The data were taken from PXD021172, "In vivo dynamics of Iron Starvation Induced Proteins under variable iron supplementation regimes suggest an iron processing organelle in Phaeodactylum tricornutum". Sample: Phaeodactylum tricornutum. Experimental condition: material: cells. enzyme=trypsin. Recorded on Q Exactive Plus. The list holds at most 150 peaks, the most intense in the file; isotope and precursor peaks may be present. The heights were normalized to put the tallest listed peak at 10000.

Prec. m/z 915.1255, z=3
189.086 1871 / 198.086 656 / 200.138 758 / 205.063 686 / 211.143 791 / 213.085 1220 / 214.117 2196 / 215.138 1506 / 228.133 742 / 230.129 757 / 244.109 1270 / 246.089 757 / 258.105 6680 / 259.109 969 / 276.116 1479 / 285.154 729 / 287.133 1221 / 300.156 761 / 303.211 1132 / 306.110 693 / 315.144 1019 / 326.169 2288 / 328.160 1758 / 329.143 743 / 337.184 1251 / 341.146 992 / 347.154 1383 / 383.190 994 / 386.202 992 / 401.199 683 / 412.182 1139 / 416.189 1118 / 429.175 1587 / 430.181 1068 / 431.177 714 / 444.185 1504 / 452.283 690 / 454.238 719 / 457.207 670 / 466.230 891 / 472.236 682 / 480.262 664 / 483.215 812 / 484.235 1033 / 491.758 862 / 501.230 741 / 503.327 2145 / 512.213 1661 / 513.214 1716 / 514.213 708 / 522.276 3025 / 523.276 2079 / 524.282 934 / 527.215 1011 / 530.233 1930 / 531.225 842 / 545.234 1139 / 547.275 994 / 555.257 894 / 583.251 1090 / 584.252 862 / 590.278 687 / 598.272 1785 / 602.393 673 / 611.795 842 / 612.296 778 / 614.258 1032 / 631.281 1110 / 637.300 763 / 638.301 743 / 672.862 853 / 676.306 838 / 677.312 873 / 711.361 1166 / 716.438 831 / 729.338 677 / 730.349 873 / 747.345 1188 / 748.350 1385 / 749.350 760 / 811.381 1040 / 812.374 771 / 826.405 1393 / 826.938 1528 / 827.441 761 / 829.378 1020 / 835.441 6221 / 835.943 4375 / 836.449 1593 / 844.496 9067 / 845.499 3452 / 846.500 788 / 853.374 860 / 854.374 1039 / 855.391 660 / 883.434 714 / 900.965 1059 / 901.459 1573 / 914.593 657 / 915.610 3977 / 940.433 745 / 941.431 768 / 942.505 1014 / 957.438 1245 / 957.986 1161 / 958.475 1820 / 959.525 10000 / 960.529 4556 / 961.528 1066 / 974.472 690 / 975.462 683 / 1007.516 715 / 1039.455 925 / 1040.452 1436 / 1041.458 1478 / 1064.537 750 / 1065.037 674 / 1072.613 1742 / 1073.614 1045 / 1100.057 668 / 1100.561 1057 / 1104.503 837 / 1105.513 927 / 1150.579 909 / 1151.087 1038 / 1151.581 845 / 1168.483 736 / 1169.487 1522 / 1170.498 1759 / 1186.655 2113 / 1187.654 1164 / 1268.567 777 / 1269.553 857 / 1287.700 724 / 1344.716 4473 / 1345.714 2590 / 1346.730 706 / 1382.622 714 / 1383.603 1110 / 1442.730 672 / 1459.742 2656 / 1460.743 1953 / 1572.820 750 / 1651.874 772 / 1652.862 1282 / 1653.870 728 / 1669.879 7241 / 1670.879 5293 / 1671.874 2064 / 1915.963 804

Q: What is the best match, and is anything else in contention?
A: DAAWTANVNMPIDGTNIN[+0.9840]GANVSIKR [0.99]

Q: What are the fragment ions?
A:
200.138 → y3-NH3++
211.143 → int(PI)
214.117 → int(NV)
228.133 → int(NI)
246.089 → int(NM)
258.105 → b3+
259.109 → b3+ 13C
285.154 → int(ANV)
287.133 → int(TAN)
303.211 → y2+
326.169 → int(PID)
328.160 → int(NVN)
383.190 → int(PIDG)
386.202 → int(TANV)
416.189 → a4+
444.185 → b4+
457.207 → int(MPID)
480.262 → y9++
484.235 → int(PIDGT)
503.327 → y4+
545.234 → b5+
602.393 → y5+
672.862 → y13++
716.438 → y6+
826.938 → y16-NH3++
827.441 → y16-NH3++ 13C
829.378 → b8+
835.441 → y16++
835.943 → y16++ 13C
836.449 → y16++ 13C2
844.496 → y8+
845.499 → y8+ 13C
846.500 → y8+ 13C2
900.965 → y17++
901.459 → y17++ 13C
942.505 → y9-NH3+
957.986 → y18++
959.525 → y9+
960.529 → y9+ 13C
961.528 → y9+ 13C2
1007.516 → y19++
1064.537 → y20++
1065.037 → y20++ 13C
1072.613 → y10+
1073.614 → y10+ 13C
1100.057 → y21++
1100.561 → y21++ 13C
1150.579 → y22++
1151.087 → y22++ 13C
1151.581 → y22++ 13C2
1186.655 → y11+
1187.654 → y11+ 13C
1287.700 → y12+
1344.716 → y13+
1345.714 → y13+ 13C
1442.730 → y14-NH3+
1459.742 → y14+
1460.743 → y14+ 13C
1572.820 → y15+
1651.874 → y16-H2O+
1652.862 → y16-NH3+
1653.870 → y16-NH3+ 13C
1669.879 → y16+
1670.879 → y16+ 13C
1671.874 → y16+ 13C2